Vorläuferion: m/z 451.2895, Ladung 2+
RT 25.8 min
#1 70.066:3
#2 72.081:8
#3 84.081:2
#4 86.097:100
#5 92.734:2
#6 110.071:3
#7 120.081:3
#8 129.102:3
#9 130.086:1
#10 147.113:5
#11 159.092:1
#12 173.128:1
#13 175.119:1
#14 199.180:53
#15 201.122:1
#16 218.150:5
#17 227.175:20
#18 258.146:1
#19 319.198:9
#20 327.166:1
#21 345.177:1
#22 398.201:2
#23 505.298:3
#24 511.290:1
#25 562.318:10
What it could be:
  LLLGSVTAK, 99%
Modifications: none | Chemical formula: C41H76N10O12 | Theoretical neutral mass: 900.5644 Da | Mass error: +0.0 ppm | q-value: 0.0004 | Neutral mass: 900.564 Da | Residues the ladder does not order: S5-V6
Fragment annotation:
- 72.08: imm. V
- 84.08: imm. K-NH3
- 86.10: imm. L/I
- 129.10: y1-H2O
- 130.09: y1-NH3
- 147.11: y1
- 199.18: a2
- 201.12: y2-NH3
- 218.15: y2
- 227.18: b2
- 258.15: internal-LGS
- 319.20: y3
- 345.18: internal-GSVT
- 505.30: y5
- 562.32: y6

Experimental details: Digestion protease: trypsin. Instrument of acquisition: Q Exactive.